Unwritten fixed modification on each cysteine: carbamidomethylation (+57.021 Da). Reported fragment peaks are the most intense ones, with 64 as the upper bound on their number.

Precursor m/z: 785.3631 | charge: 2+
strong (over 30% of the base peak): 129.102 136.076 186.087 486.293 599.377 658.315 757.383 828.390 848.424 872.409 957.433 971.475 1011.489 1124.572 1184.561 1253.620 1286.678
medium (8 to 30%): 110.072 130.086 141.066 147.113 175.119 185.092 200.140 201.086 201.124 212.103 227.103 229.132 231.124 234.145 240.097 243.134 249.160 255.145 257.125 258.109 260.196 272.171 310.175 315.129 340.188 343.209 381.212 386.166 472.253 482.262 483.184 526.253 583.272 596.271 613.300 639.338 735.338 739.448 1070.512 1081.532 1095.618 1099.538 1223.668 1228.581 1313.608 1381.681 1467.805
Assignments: 136.076 immonium Y, 129.102 y1-H2O, 186.087 b3, 957.433 b10, 1184.561 y10, 828.390 y7, 1070.512 y9, 147.113 y1, 310.175 y2, 483.184 b6-NH3, 482.262 y4, 1313.608 y11, 613.300 b7, 229.132 a4, 596.271 b7-NH3, 257.125 b4, 381.212 y3, 130.086 y1-NH3, 386.166 b5, 315.129 int. AEN
Sequence: GGAAENLENTMTAYK
P(correct): 99%
Runners-up: n/a
Calculated mass: 1568.7141 Da | Error: -1.5 ppm | Share of listed intensity explained: 29% | Bond coverage: 11 of 14 | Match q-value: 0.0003 | From protein: GP-PDE domain-containing protein (NEMVEDRAFT_v1g248432, A7T109) | Location: 47-61 | Protein's organism: Nematostella vectensis

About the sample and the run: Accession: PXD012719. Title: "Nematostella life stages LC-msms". In terms of species, the sample is from Nematostella vectensis. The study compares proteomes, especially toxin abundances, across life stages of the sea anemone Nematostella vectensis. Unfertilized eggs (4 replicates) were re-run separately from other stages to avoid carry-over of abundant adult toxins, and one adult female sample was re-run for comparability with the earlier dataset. Protease used: trypsin. Run on Q Exactive. These are deconvoluted peaks, so an ion of higher charge, the precursor included, can appear at its 1+ m/z.